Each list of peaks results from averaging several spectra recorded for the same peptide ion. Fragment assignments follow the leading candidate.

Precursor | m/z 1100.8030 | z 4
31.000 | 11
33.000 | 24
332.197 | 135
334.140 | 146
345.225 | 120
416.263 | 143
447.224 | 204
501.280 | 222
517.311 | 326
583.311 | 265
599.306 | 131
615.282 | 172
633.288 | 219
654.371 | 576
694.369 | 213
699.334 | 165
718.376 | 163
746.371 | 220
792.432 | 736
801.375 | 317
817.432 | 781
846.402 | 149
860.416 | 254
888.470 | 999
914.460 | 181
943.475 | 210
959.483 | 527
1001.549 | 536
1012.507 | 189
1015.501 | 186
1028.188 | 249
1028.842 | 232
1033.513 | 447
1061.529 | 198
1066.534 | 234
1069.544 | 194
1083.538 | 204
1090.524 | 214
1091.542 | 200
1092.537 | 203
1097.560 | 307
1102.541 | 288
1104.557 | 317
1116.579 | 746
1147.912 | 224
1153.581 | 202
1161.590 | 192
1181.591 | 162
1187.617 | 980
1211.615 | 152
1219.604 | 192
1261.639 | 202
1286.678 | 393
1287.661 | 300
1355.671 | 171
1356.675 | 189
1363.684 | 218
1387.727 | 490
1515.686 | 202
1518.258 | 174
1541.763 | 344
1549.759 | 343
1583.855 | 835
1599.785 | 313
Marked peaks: 332.197 b3, 334.140 int FAD, 345.225 y3, 416.263 y4, 447.224 b4, 501.280 y9++, 517.311 y5, 583.311 int PVTVAD, 615.282 b6-H2O, 633.288 b6, 654.371 y6, 694.369 y13++, 718.376 a7, 746.371 b7, 792.432 y15++, 817.432 y7, 860.416 b8, 888.470 y8, 959.483 b9, 1001.549 y9, 1033.513 y30+++, 1066.534 y31+++, 1090.524 b10, 1091.542 b10 isotope, 1092.537 b10 2nd isotope, 1097.560 y21++, 1116.579 y10, 1147.912 y33+++, 1161.590 y22++, 1187.617 y11, 1286.678 y12, 1287.661 y12 isotope, 1363.684 y26++, 1387.727 y13, 1549.759 y30++, 1583.855 y15
Best match: LFADEGLNVMLVGDSLGM(ox)TVQGHDSTLPVTVADIAYHTAAVR
Estimated probability: 80%
Other candidates: LFADEGLNVM(ox)LVGDSLGMTVQGHDSTLPVTVADIAYHTAAVR, 20%
The doubt is over which residue is modified.
From protein: 3-methyl-2-oxobutanoate hydroxymethyltransferase (panB, P31057)
Protein's organism: Escherichia coli

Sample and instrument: The sample comes from Escherichia coli. Fragmentation by HCD.